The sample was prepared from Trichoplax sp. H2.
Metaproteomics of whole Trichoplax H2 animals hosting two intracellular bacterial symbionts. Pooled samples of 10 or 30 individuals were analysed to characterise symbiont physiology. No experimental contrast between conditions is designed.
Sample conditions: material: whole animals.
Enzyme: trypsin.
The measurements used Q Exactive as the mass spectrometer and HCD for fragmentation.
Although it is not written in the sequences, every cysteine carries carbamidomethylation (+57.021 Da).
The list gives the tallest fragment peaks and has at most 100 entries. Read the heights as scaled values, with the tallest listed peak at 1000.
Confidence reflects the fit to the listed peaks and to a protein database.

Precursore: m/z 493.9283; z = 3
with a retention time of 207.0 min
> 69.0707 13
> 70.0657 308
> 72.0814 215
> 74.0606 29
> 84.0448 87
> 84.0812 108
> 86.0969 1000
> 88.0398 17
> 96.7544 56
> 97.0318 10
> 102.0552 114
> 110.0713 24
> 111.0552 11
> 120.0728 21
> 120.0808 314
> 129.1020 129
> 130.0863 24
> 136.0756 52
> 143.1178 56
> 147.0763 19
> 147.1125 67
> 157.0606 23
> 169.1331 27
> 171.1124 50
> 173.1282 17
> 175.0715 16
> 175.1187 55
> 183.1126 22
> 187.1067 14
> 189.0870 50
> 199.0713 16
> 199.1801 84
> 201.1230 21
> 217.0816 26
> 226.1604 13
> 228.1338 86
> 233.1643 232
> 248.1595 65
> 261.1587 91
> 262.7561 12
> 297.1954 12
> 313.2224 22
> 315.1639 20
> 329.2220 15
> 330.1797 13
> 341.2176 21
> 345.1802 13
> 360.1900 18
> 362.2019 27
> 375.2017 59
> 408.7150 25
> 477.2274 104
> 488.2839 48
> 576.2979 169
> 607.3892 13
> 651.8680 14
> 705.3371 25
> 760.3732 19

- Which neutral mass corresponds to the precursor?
  It is 1478.763 Da, since (m/z − 1.00728) × 3 gives that value.

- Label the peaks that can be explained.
  - y1, 147.1125
- y1++, 74.0606
- y2, 248.1595
- y3, 362.2019
- y4, 477.2274
- y5, 576.2979
- y6, 705.3371
- b2, 261.1587
- b5, 488.2839
- y1-H2O, 129.1020
- y1-NH3, 130.0863
- y3-NH3, 345.1802
- a2, 233.1643
- internal IG-CO, 143.1178
- internal SS-CO, 147.0763
- internal SS-H2O, 157.0606
- internal IG, 171.1124
- internal LS-CO, 173.1282
- internal SS, 175.0715
- internal LS-H2O, 183.1126
- internal SE-CO, 189.0870
- internal SE-H2O, 199.0713
- internal LS, 201.1230
- internal SE, 217.0816
- internal IGG, 228.1338
- internal GGLS, 315.1639
- internal IGGL, 341.2176
- internal FIGG, 375.2017
- immonium V, 72.0814
- immonium E-H2O, 84.0448
- immonium K-NH3, 84.0812
- immonium L/I, 86.0969
- immonium D, 88.0398
- immonium E, 102.0552
- immonium F, 120.0808

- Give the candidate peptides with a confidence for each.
  LFIGGLSSEVDNTK [99%]

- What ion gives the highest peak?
  It is immonium L/I at m/z 86.0969: the immonium ion of leucine or isoleucine.

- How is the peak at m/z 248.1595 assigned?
  m/z 248.1595 = y2; the last 2 residues (TK), charge 1+.

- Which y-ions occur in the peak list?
  y1, y2, y3, y4, y5 and y6.